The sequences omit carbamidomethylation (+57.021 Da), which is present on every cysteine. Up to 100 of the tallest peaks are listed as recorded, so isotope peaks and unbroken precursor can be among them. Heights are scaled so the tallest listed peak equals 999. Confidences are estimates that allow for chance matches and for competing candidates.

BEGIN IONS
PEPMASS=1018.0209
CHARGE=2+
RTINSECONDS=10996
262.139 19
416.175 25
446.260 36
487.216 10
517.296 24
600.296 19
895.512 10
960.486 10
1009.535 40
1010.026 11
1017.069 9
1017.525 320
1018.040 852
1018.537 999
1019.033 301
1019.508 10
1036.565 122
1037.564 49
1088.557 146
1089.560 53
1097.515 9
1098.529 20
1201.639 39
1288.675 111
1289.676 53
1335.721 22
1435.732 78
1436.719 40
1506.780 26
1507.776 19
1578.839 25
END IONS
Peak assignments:
mz,ion
262.139,y2 +DK
446.260,y4 +AI
517.296,y5 +A
1088.557,y12
1201.639,y13 +I
1288.675,y14 +S
1435.732,y15 +F
1506.780,y16 +A
600.296,b7
1089.560,y12 M+1
1289.676,y14 M+1
1507.776,y16 M+1
Candidates:
1. AIADSAAFSIAGGGDTLAAIDK [fairly confident]
Modified residues: none; Elemental formula: C88H143N23O32; Theoretical neutral mass: 2034.0269 Da; Precursor mass error: +0.1 ppm; Matched intensity: 18%; Bond coverage: 8 of 21; Source protein: Phosphoglycerate kinase (pgk, Q88D64); Protein positions: 328-349; Organism: Pseudomonas putida; Observed mass: 2034.027 Da; Stretches of unproven order: A1-A6, A11-L17, A19-I20, D21-K22

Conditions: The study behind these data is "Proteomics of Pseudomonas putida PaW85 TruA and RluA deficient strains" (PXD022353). Source organism: Pseudomonas putida KT2440. Sample conditions: strain: PaW85 (KT2440 isogenic); material: whole cells; genotype: rluA deletion; medium: M9 glucose + casamino acids; time: mid-log phase. Protein cleavage by trypsin. Instrument of acquisition: LTQ Orbitrap XL.